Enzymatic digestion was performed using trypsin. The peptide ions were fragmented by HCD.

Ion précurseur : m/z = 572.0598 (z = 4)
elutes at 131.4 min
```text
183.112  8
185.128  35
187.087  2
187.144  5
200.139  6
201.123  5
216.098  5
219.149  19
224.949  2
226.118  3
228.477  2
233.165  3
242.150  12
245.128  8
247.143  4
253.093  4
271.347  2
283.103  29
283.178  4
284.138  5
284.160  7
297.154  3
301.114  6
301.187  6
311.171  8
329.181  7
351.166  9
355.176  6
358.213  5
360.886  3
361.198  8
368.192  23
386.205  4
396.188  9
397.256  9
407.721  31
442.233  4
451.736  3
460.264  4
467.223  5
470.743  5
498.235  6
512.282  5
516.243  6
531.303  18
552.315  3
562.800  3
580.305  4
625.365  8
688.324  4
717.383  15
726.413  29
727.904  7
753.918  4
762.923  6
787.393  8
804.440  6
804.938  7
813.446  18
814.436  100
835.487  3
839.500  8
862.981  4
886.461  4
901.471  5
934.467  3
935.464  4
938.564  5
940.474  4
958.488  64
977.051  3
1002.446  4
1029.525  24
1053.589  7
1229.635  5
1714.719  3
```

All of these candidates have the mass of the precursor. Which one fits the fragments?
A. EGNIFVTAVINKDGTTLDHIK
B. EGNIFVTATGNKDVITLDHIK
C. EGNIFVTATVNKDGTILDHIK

B fits best.

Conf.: 0.99
Fragment assignments:
ion	m/z
b3-18	283.10
b3	301.11
b4-18	396.19
y3	397.26
internal-TLDH	467.22
y4	512.28
y5	625.37
y6	726.41
y14-18^2	753.92
y14^2	762.92
y15-18^2	804.44
y15-17^2	804.94
y15^2	813.45
y7	839.50
y16^2	862.98
y8	938.56
y9	1053.59
Further peaks fit a co-eluting peptide: LAGSPWAVWR (2+, m/z 571.81): b2 185.13, b3 242.15, b4 329.18, y2 361.20, y3 460.26, y4 531.30, y5 717.38, y6 814.44, y7 901.47, y8 958.49, y9 1029.53